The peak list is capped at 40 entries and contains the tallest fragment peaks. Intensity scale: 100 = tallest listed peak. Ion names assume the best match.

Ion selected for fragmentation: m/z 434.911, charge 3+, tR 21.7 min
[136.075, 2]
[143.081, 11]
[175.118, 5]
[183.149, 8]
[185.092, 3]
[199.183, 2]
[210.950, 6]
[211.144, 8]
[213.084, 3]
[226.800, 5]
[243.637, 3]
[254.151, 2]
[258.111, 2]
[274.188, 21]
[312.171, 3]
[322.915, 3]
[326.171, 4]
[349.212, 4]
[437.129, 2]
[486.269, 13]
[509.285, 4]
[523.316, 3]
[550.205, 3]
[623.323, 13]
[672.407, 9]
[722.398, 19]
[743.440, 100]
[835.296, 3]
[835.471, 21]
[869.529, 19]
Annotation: 175.12 y1 +R | 274.19 y2 +V | 486.27 y4 +PD | 243.64 y4++ | 623.32 y5 +H | 312.17 y5++ | 722.40 y6 +V | 835.47 y7 +I | 523.32 y9++ +PI | 349.21 y9+++ | 143.08 b2 +AA | 258.11 b3 +D | 326.17 internal-DPI
Rank 1: AADPIIVHPDVR
Assignment confidence: almost certain
Calculated mass: 1301.7092 Da
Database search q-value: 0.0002
Order not fixed by the main ion series: P4-I5, P9-D10

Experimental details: Enzymatic digestion was performed using trypsin. The instrument was Orbitrap Exploris 240.